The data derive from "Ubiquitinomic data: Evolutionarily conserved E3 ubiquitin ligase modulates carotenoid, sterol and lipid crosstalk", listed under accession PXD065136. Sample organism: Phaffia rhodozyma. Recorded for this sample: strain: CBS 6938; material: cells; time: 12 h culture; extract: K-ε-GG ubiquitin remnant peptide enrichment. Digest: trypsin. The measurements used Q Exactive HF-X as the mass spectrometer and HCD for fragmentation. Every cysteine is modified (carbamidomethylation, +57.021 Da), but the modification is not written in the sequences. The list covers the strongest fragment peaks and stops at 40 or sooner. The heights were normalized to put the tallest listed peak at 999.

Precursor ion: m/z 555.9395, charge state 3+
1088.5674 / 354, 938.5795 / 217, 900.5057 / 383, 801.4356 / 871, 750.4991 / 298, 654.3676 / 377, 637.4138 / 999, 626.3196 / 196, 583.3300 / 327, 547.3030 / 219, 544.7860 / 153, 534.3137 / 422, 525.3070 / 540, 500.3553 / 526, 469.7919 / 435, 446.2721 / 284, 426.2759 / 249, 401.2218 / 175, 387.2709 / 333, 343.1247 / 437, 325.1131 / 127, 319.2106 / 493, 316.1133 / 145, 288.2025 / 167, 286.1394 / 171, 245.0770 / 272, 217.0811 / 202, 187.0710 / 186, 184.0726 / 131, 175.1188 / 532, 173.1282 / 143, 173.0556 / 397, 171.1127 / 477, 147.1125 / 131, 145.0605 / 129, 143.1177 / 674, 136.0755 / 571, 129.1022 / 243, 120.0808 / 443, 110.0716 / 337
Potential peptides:
1. VADEYGMVFAHTGLR (99%)
PTMs: none; Elemental formula: C74H112N20O22S; Calculated monoisotopic mass: 1664.7981 Da; Precursor mass error: -0.8 ppm; Bonds covered: 11 of 14; Source protein: Aicarft impchase bienzyme (ADE10, A0A0F7SIV7); Taxon: Phaffia rhodozyma
Marked peaks:
801.4356 → y(7)
143.1177 → a(2)
136.0755 → imm. Y
175.1188 → y(1)
171.1127 → b(2)
120.0808 → imm. F
900.5057 → y(8)
654.3676 → y(6)
1088.5674 → y(10)
110.0716 → imm. H
583.3300 → y(5)
446.2721 → y(4)
245.0770 → int. DE
217.0811 → int. DE-CO
626.3196 → y(11)++
187.0710 → int. AD
401.2218 → y(7)++
286.1394 → b(3)
288.2025 → y(2)
544.7860 → y(10)++
316.1133 → int. ADE